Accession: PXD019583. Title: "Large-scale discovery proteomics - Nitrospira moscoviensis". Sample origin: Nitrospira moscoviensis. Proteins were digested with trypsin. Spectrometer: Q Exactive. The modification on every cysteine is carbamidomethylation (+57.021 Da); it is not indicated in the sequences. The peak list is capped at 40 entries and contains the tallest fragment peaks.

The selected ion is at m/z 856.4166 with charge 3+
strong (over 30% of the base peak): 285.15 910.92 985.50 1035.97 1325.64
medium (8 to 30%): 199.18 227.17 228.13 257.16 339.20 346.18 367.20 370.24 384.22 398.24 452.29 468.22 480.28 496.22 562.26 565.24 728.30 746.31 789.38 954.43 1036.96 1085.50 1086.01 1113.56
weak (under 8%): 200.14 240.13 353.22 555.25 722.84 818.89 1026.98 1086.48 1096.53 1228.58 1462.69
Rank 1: IGNLVYSPSSSHPDQPVNLSENGR, firm, 99%
Modified residues: none; Elemental formula: C109H171N33O39; Monoisotopic mass: 2566.2412 Da; Matched intensity: 77%; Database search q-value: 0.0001; Observed mass: 2566.228 Da
Annotated peaks: y3 +NGR at 346.18 | y5 +SE at 562.26 | y7 +NL at 789.38 | y9 +PV at 985.50 | y10 +Q at 1113.56 | y11 +D at 1228.58 | y12 +P at 1325.64 | y13 +H at 1462.69 | y15^2+ +SS at 818.89 | y17^2+ +PS at 910.92 | y18^2+ +S at 954.43 | y19^2+ +Y at 1035.97 | y20^2+ +V at 1085.50 | b3 +IGN at 285.15 | b4 +L at 398.24 | y10-NH3 at 1096.53 | y13-H2O^2+ at 722.84 | y19-H2O^2+ at 1026.98 | b5-NH3 at 480.28 | a3 at 257.16 | a4 at 370.24 | internal NL-CO at 200.14 | internal NL at 228.13 | internal GNLV at 384.22 | y20^2+ 13C at 1086.01